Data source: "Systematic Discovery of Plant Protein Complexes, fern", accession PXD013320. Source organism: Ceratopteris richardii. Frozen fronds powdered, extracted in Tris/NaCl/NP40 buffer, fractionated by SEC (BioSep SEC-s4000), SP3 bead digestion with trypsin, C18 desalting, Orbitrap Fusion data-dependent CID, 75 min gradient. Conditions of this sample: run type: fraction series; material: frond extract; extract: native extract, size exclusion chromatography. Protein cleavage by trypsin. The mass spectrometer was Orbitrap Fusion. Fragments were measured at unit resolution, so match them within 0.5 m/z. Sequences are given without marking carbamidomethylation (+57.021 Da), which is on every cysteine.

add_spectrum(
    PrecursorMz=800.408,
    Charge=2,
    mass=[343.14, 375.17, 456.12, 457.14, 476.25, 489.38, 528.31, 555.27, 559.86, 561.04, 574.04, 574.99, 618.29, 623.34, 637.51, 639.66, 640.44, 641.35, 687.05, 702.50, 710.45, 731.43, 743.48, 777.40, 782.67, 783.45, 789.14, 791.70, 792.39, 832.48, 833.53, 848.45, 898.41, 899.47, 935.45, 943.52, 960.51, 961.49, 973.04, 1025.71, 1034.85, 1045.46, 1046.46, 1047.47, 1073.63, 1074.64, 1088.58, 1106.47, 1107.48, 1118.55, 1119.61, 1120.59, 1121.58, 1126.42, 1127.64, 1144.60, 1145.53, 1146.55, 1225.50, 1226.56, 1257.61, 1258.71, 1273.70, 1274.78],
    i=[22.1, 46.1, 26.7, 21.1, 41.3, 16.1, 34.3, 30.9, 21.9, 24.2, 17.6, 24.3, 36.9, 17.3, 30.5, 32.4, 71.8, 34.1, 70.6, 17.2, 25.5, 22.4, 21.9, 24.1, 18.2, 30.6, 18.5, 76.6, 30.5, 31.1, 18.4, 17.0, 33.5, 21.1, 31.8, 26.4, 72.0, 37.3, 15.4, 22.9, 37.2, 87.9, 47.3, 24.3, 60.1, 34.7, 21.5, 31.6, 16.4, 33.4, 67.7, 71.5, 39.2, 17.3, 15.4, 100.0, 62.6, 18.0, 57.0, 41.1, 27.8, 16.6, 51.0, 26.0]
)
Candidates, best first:
1. NDILVFTSSFTPMK | very strong, 99%
Formula: C73H114N16O22S
Bonds covered: 9 of 13
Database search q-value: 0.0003
Peak assignments: 343.14: b3; 375.17: y3; 456.12: b4; 476.25: y4; 555.27: b5; 623.34: y5; 702.50: b6; 710.45: y6; 743.48: y13++; 791.70: precursor-H2O++; 898.41: y8; 899.47: y8 M+1; 1045.46: y9; 1046.46: y9 M+1; 1144.60: y10; 1145.53: y10 M+1; 1225.50: b11; 1226.56: b11 M+1; 1257.61: y11; 1258.71: y11 M+1